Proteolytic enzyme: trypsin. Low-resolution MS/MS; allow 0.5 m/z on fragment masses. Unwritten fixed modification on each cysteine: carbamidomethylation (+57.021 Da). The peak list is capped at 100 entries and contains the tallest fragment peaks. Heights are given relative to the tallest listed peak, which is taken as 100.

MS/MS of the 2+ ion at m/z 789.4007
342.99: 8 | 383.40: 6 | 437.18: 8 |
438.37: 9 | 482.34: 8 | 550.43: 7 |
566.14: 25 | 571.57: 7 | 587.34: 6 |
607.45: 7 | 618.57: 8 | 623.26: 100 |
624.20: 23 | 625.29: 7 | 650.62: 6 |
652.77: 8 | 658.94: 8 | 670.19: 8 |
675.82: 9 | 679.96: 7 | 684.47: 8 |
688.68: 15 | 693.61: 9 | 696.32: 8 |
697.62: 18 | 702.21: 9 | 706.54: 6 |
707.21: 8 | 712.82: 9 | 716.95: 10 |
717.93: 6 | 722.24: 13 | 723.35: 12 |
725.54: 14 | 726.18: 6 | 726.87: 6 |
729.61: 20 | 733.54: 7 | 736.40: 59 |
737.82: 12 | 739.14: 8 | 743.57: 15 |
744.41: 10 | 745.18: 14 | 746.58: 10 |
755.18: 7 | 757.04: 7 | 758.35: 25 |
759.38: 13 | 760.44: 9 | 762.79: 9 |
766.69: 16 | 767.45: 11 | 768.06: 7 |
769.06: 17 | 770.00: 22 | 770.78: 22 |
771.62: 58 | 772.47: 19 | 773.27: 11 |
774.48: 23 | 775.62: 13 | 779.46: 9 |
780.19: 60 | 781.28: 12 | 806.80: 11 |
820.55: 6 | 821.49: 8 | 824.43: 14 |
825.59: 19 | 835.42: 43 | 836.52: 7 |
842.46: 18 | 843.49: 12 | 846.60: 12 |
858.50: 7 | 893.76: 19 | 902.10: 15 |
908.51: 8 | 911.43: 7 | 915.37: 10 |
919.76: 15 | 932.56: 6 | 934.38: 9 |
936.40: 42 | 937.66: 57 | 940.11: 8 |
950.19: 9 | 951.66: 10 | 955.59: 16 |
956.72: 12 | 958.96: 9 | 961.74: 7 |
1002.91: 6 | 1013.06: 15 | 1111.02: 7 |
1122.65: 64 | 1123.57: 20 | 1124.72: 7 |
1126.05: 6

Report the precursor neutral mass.
1576.787 Da, i.e. (m/z − 1.00728) × 2.

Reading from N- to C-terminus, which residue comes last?
R = arginine.

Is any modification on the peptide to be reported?
Affirmative: oxidation on M12.

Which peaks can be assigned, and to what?
437.18  y3
566.14  y4
623.26  y5
736.40  y6
835.42  y7
936.40  y8
1122.65  y9
618.57  y10++
743.57  b7
842.46  b8
955.59  b9
438.37  b5-H2O
824.43  b8-H2O
937.66  b9-H2O
780.19  parent-H2O++
624.20  y5 M+1
836.52  y7 M+1
843.49  b8 M+1
956.72  b9 M+1

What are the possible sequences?
* AIGTLWTVLGEM[+15.9949]DR (0.99)

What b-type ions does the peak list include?
b7, b8 and b9.

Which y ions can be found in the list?
y3, y4, y5, y6, y7, y8, y9 and y10.